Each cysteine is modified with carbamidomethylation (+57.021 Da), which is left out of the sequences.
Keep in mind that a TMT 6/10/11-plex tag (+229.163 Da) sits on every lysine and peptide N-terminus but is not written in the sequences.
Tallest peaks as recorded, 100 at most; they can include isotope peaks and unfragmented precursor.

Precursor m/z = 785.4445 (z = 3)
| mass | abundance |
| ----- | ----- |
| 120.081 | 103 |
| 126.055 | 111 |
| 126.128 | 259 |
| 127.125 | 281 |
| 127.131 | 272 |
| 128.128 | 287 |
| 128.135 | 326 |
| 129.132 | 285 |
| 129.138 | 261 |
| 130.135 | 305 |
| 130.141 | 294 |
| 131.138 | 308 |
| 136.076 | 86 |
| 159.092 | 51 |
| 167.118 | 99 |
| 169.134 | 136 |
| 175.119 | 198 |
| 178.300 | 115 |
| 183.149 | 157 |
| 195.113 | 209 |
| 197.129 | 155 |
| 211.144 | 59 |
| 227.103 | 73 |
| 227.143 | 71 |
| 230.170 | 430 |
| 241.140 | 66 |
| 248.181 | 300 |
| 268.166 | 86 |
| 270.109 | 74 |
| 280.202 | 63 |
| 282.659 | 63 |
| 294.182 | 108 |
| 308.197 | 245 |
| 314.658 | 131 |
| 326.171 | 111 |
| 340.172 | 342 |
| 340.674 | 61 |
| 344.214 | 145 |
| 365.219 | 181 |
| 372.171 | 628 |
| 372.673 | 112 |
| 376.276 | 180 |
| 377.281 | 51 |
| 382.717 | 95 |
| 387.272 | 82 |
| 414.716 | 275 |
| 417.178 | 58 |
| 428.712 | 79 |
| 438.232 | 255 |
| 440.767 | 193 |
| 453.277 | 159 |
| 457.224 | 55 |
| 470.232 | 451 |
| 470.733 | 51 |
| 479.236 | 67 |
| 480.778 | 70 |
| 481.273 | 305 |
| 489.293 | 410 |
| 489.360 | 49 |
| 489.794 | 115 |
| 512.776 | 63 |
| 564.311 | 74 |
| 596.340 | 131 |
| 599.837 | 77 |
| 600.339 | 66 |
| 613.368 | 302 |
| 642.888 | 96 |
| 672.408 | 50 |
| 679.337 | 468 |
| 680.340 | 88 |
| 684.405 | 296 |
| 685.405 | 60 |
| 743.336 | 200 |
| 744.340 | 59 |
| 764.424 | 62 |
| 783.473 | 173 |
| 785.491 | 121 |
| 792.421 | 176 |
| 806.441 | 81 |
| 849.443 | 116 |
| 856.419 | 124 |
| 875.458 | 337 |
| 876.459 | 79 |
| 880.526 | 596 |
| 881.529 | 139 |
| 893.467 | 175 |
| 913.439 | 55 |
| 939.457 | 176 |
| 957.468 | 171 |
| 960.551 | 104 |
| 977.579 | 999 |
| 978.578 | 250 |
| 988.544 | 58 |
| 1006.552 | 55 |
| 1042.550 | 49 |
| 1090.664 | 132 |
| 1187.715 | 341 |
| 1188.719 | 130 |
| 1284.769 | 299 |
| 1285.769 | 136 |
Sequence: NHM(+15.99)DITIPPLPPVAPEVLR
P(correct): 99%
Modifications: oxidation on M3
Theoretical neutral mass: 2353.3031 Da
Mass error: +3.6 ppm
Share of listed intensity explained: 79%
Bond coverage: 16 of 18
Species: Mus musculus
Order not shown by the fragments: P15-E16, V17-L18
Fragment ions:
126.128,tag reporter
127.125,tag reporter
127.131,tag reporter
128.128,tag reporter
128.135,tag reporter
129.132,tag reporter
129.138,tag reporter
130.135,tag reporter
130.141,tag reporter
131.138,tag reporter
167.118,int PP-CO
169.134,int PV-CO
175.119,y1
183.149,int IP-CO
195.113,int PP
197.129,int PV
211.144,int IP
227.103,int PE
230.170,cleaved tag
241.140,b2++
268.166,int PVA
294.182,int PPV
308.197,int IPP
314.658,b3++
326.171,int PEV
344.214,b1
365.219,int PPVA
372.171,b4++
372.673,b4++ isotope
387.272,y3
428.712,b5++
440.767,y8++
453.277,a2
470.232,b6-H2O++
470.733,b6-H2O++ isotope
479.236,b6++
480.778,y9-NH3++
481.273,b2
489.293,y9++
489.794,y9++ isotope
564.311,b3-CH4SO
596.340,y5-NH3
613.368,y5
642.888,y12++
679.337,b4-CH4SO
680.340,b4-CH4SO isotope
684.405,y6
685.405,y6 isotope
743.336,b4
744.340,b4 isotope
783.473,y7
792.421,b5-CH4SO
856.419,b5
880.526,y8
881.529,y8 isotope
893.467,b6-CH4SO
939.457,b6-H2O
957.468,b6
960.551,y9-NH3
977.579,y9
978.578,y9 isotope
1006.552,b7-CH4SO
1090.664,y10
1187.715,y11
1188.719,y11 isotope
1284.769,y12
1285.769,y12 isotope

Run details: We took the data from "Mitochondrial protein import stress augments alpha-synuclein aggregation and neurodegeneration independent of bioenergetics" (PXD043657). Sample origin: Mus musculus. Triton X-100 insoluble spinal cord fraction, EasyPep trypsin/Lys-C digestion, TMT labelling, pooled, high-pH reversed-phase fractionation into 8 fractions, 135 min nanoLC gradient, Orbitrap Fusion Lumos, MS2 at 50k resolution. Experimental condition: material: spinal cord, Triton X-100 insoluble fraction; extract: 0.5% Triton X-100 insoluble fraction. Cleavage enzyme: trypsin. Run on Orbitrap Fusion Lumos.